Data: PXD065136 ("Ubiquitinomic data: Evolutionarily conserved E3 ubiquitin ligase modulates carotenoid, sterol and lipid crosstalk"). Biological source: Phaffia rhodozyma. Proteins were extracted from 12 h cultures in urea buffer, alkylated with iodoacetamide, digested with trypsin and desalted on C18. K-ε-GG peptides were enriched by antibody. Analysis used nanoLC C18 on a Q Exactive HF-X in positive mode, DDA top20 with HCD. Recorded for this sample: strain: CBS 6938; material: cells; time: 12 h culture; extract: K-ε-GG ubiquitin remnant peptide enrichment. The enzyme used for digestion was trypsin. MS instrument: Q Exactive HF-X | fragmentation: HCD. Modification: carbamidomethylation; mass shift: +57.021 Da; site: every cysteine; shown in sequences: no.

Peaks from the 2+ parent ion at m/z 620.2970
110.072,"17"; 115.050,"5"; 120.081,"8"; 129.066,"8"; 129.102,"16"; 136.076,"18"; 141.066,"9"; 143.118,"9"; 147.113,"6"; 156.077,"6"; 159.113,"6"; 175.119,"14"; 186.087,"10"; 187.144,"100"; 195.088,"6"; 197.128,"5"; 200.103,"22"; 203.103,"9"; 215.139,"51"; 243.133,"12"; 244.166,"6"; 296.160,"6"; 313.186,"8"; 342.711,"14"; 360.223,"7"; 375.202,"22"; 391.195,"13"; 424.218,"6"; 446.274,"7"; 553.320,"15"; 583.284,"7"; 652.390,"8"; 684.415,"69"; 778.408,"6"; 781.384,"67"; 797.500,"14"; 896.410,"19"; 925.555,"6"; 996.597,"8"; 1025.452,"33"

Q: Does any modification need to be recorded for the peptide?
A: Nope.

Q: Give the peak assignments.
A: 175.119 y1 +R, 583.284 y5, 781.384 y7 +PT, 391.195 y7++, 896.410 y8 +D, 1025.452 y9 +E, 215.139 b2 +TL, 197.128 b2-H2O, 187.144 a2, 243.133 internal LE, 136.076 imm Y

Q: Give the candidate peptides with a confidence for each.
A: TLEDPTSYASR
Match confidence: firm, 99%
Other contenders: none close

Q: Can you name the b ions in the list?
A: b2.

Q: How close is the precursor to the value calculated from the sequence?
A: Since the calculated m/z is 620.2962, the error works out to +1.3 ppm.

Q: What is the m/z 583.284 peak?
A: m/z 583.284 is due to y5, that is, the last 5 residues (SYASR), charge 1+.

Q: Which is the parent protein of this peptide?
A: Heat shock protein 90 (A0A0F7SUB3), residues 623 to 633.